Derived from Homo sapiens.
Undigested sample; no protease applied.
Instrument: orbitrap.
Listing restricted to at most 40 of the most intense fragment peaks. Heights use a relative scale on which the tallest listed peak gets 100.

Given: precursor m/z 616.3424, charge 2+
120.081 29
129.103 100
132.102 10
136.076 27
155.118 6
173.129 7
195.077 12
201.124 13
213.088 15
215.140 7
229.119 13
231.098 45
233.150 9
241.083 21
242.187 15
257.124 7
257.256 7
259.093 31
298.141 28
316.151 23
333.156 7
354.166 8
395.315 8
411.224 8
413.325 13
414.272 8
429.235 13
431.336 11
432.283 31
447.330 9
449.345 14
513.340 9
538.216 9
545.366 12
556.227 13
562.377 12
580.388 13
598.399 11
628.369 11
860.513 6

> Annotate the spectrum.
132.102: y1 +I, 233.150: y2 +T, 432.283: y4 +KA, 545.366: y5 +I, 860.513: y8 +DSL, 259.093: b2 +EE, 215.140: y2-H2O, 414.272: y4-H2O, 241.083: b2-H2O, 354.166: b3-H2O, 556.227: b5-H2O, 231.098: a2, 298.141: int(LDS-H2O), 316.151: int(LDS), 429.235: int(LDSL)

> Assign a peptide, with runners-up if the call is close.
EELDSLIKATI, 99%